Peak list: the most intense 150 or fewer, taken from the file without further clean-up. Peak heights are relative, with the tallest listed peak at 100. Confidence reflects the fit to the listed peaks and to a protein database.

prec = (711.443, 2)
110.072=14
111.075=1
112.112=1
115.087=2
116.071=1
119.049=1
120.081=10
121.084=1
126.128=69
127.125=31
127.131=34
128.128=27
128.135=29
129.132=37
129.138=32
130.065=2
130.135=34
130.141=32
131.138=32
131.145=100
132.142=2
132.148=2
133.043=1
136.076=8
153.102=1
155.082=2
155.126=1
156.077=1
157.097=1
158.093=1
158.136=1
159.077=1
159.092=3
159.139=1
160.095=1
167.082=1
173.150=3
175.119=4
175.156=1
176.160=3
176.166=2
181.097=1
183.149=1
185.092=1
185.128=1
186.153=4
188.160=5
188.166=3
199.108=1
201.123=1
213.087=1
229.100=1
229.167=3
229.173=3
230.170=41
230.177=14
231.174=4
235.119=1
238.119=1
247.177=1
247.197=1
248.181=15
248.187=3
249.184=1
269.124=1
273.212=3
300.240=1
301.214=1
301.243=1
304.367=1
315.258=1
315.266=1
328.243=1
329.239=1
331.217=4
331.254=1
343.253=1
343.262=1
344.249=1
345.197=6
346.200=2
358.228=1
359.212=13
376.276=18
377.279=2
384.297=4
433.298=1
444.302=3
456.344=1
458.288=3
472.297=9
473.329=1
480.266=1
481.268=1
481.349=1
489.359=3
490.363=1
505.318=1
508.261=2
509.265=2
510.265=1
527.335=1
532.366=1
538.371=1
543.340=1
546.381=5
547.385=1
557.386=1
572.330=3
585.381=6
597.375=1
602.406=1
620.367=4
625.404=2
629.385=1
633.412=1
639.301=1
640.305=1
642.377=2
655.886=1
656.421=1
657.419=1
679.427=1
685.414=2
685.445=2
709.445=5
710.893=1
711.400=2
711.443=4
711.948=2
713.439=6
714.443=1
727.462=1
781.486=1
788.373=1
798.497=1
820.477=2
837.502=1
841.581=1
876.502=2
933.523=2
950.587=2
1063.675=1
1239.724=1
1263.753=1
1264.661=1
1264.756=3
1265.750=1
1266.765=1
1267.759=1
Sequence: (+229.16)-ELLQYGLK(+229.16)
Probability correct: 0.99
Other contenders: none in contention
Protein match: NBAS subunit of NRZ tethering complex (NBAS, A2RRP1) | Taxon: Homo sapiens | Observed mass: 1420.871 Da
Fragment matches:
- tag reporter, 126.128
- tag reporter, 127.125
- tag reporter, 127.131
- tag reporter, 128.128
- tag reporter, 128.135
- tag reporter, 129.132
- tag reporter, 129.138
- tag reporter, 130.135
- tag reporter, 130.141
- tag reporter, 131.138
- tag reporter, 131.145
- tag reporter iso1, 132.142
- tag reporter iso1, 132.148
- imm Y, 136.076
- tag ion, 230.170
- tag ion iso1, 231.174
- a1, 331.217
- b1, 359.212
- y1, 376.276
- y1 iso1, 377.279
- a2, 444.302
- b2, 472.297
- y2, 489.359
- y2 iso1, 490.363
- y3, 546.381
- y3 iso1, 547.385
- a3, 557.386
- b3, 585.381
- a4, 685.445
- y4, 709.445
- prec^2+, 711.443
- prec^2+ iso1, 711.948
- b4, 713.439
- b4 iso1, 714.443
- y5-NH3, 820.477
- y5, 837.502
- b5, 876.502
- b6, 933.523
- y6, 950.587
- y7, 1063.675

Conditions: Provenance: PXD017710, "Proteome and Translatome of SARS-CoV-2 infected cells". The specimen is from Homo sapiens. The sample: run type: fraction series; material: cells; fraction: 6. Proteins were proteolysed with trypsin. Precursors were fragmented using HCD; instrument: Q Exactive HF.